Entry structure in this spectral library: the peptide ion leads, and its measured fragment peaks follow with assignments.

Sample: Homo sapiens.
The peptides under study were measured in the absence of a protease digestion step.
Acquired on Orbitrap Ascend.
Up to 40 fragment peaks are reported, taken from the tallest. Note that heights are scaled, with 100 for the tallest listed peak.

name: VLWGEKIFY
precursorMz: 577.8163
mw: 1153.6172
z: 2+
peak_mz: [120.081,129.102,136.076,159.092,165.055,182.081,185.165,213.160,233.165,235.144,240.135,253.228,261.160,263.139,315.167,329.149,355.070,373.151,428.250,484.218,501.247,575.322,596.318,597.309,614.330,663.421,711.133,712.418,756.394,761.398,778.443,780.405,826.483,891.532,893.490,905.513,925.445,942.472,973.551,1055.572]
rel_int: [36,8,33,37,12,25,64,15,37,16,6,15,9,11,5,10,17,10,13,5,18,12,9,7,40,7,32,6,38,41,14,17,17,34,72,8,36,100,8,7]
assignment: ["immonium F",null,"immonium Y","immonium W",null,"y1","a2","b2","int(IF-CO)",null,null,null,"int(IF)",null,"int(GEK)","y2",null,"int(WGE)","int(GEKI)",null,"int(WGEK)",null,null,null,null,null,null,null,"y6",null,null,null,"b7",null,null,null,"y7-NH3","y7","b8",null]
Confidence in the match: 99%

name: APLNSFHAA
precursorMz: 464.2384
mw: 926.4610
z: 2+
peak_mz: [110.071,116.071,120.081,129.102,136.076,141.102,161.093,169.097,177.087,183.150,188.071,205.097,211.145,248.034,298.151,317.176,343.016,367.197,376.081,384.121,421.118,431.089,457.698,532.252,557.249,558.290,629.269,645.312,646.292,652.362,663.323,696.352,751.434,759.378,767.384,815.391,856.431,856.505,927.462,927.538]
rel_int: [28,7,12,13,20,17,5,9,6,19,42,7,6,6,13,9,10,8,7,24,9,13,6,6,7,6,5,9,29,7,8,21,7,37,18,11,69,18,18,100]
assignment: ["immonium H",null,"immonium F",null,null,"a2","y2","b2",null,null,null,null,null,null,"y3",null,null,null,null,null,null,null,null,"y5",null,null,"y6-NH3",null,"y6",null,null,"int(PLNSFH)",null,"y7","b7",null,"y8",null,null,null]
Confidence in the match: 99%

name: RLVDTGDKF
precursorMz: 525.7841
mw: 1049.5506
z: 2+
peak_mz: [110.071,120.081,129.102,136.076,166.086,226.119,237.124,244.130,267.134,283.141,294.182,369.261,381.194,402.175,466.231,484.288,502.780,507.773,517.278,567.278,585.336,618.301,628.308,642.359,685.399,740.360,757.385,759.379,782.368,783.371,805.354,866.410,867.470,884.414,885.480,903.491,919.438,920.426,1032.547,1050.559]
rel_int: [3,8,16,2,5,4,2,2,3,2,4,1,2,2,1,12,1,1,2,5,3,2,1,7,1,1,41,2,3,5,3,1,3,3,4,10,2,1,17,100]
assignment: [null,"immonium F",null,null,"y1",null,null,null,null,null,"y2","b3",null,null,"y4","b4",null,null,null,"y5","b5",null,null,"b6",null,"b7-NH3","b7",null,null,null,null,null,"b8-H2O",null,"b8",null,null,null,null,"precursor"]
Confidence in the match: 99%

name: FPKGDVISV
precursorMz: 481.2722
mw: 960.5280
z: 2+
peak_mz: [110.070,118.086,120.081,129.102,136.076,159.092,159.113,183.149,187.108,188.071,189.123,201.123,205.118,217.134,226.156,387.256,402.151,430.241,497.273,513.303,535.372,545.273,563.367,610.357,616.347,644.341,659.298,660.426,729.433,730.333,731.374,745.509,757.425,771.343,773.504,816.461,826.444,844.458,844.578,961.628]
rel_int: [6,5,9,3,2,3,11,3,6,7,8,3,41,3,2,3,2,2,4,2,3,6,28,8,4,36,3,16,15,3,11,28,58,3,100,3,5,17,3,5]
assignment: [null,"y1","immonium F",null,null,null,null,null,"y2-H2O",null,null,null,"y2","a2",null,null,null,"b4","int(PKGDV)",null,null,"b5",null,"int(PKGDVI)","a6","b6",null,null,"a7",null,null,null,"b7",null,null,"a8","b8-H2O","b8",null,null]
Confidence in the match: 99%